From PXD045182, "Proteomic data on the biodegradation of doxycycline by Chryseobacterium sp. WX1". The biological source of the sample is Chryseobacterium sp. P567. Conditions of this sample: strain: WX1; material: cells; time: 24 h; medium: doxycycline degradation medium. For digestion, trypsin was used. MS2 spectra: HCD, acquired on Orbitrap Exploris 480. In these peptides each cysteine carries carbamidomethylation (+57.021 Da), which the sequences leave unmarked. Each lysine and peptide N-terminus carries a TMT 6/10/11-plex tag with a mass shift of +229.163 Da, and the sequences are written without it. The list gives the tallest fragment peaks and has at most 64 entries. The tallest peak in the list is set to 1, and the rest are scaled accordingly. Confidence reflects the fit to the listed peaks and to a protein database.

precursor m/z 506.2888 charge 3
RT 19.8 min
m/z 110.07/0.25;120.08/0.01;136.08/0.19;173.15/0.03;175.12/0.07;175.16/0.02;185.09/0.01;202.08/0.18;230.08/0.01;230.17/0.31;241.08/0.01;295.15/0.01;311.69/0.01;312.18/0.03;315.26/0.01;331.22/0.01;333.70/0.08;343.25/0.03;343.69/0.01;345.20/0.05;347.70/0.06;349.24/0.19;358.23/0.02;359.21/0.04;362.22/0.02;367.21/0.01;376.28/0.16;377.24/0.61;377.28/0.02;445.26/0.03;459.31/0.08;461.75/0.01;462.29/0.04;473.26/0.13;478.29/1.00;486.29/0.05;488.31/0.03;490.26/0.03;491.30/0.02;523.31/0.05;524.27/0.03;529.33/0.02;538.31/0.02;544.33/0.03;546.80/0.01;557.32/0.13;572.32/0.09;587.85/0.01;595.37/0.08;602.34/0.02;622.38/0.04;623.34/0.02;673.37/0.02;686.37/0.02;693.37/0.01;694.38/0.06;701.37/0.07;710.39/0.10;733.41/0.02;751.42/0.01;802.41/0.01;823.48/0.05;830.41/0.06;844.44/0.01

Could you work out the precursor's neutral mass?
The expression (m/z − 1.00728) × 3 evaluates to 1515.845 Da.

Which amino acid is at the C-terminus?
It is arginine (R).

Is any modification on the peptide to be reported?
Yes. On the peptide: deamidation on N6.

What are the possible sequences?
QQAHIN(+0.98)GLLHR (99%)

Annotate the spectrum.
{"y1": 175.12, "y2": 312.18, "y5": 595.37, "y6": 710.39, "y7": 823.48, "b1": 358.23, "b2": 486.29, "b3": 557.32, "b4": 694.38, "b4(2+)": 347.70, "b6(2+)": 461.75, "b7(2+)": 490.26, "b8(2+)": 546.80, "y2-NH3": 295.15, "y6-NH3": 693.37, "a3": 529.33, "imm H": 110.07, "whole tag": 230.17}

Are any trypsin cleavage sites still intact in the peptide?
There are none.

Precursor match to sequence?
The calculated value is m/z 506.2897, and the resulting error is -1.8 ppm.